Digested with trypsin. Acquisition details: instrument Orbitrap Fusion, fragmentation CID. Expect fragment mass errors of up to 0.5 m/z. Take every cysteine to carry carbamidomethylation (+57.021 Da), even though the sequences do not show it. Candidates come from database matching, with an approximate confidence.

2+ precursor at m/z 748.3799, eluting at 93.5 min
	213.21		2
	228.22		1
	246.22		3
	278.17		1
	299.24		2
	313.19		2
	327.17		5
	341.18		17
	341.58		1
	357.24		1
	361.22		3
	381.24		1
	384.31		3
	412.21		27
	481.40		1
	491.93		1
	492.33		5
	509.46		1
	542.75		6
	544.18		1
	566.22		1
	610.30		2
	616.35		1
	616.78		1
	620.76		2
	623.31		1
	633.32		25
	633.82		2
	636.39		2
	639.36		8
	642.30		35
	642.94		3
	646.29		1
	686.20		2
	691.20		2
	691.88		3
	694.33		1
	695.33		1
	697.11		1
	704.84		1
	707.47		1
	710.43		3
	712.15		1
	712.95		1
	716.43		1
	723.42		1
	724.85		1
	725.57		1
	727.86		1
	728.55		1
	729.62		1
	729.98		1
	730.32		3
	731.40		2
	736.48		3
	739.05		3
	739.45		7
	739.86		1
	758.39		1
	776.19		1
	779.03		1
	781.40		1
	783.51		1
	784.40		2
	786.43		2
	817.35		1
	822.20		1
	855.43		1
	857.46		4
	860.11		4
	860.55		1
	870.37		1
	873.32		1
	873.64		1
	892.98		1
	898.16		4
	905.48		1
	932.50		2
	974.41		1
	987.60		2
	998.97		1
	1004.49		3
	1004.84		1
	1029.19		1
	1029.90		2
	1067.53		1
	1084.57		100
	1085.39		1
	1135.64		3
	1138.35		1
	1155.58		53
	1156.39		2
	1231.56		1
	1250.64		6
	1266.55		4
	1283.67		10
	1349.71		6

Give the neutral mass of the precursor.
In daltons, 1494.745, from (m/z − 1.00728) × 2.

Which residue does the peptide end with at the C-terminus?
The residue is lysine (K).

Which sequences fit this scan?
LVQAPNSFFMDVK (99%)

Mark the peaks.
246.22 → y2
361.22 → y3
639.36 → y5
786.43 → y6
1084.57 → y9
542.75 → y9++
1155.58 → y10
1283.67 → y11
642.30 → y11++
691.88 → y12++
341.18 → b3
412.21 → b4
710.43 → b7
857.46 → b8
1004.49 → b9
1135.64 → b10
1250.64 → b11
1349.71 → b12
1266.55 → y11-NH3
633.32 → y11-H2O++
384.31 → a4
739.45 → p-H2O++
1085.39 → y9 isotope
1156.39 → y10 isotope

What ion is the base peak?
The m/z 1084.57 peak is y9, meaning the last 9 residues (PNSFFMDVK), charge 1+.

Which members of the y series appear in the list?
y2, y3, y5, y6, y9, y10, y11 and y12.

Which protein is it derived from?
40S ribosomal protein S27 (AB1Y20_008434, A0AB34IT54), residues 28 to 40.

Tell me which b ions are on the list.
b3, b4, b7, b8, b9, b10, b11 and b12.